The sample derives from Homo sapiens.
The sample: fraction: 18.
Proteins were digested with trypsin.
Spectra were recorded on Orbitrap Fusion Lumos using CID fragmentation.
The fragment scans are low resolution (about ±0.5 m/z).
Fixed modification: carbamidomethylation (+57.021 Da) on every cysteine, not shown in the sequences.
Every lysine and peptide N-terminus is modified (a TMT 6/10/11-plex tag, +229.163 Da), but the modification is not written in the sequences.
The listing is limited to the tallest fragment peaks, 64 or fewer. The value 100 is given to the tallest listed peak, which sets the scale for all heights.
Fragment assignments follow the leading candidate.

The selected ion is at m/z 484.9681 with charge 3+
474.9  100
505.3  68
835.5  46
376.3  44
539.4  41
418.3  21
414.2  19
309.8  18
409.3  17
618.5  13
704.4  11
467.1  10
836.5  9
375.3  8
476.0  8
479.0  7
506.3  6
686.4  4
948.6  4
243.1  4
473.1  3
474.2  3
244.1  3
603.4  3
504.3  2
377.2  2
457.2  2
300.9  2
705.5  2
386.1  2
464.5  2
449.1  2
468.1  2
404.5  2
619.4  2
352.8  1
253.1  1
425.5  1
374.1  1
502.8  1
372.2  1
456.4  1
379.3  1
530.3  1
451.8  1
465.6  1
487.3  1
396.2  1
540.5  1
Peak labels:
y1 +K	376.3
y2 +E	505.3
y3 +L	618.5
y3++	309.8
y4++ +M	375.3
b3 +LLF	603.4
b4 +T	704.4
b5 +M	835.5
b5++	418.3
b6 +L	948.6
b6++	474.9
b7++ +E	539.4
b4-H2O	686.4
b5-H2O++	409.3
parent-H2O+++	479.0
y1 iso1	377.2
y2 iso1	506.3
y3 iso1	619.4
b4 iso1	705.5
b5 iso1	836.5
Putative peptide: LLFTMLEK (firm)
Modifications: only the fixed ones
Elemental formula: C63[13C]8H119N11[15N]2O16S
Precursor mass error: -0.2 ppm
Bonds covered: 5 of 7
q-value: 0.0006
Source protein: Condensin complex subunit 1 (NCAPD2, Q15021)
Taxon: Homo sapiens
Neutral mass: 1451.882 Da
Order taken from the database: L1-F3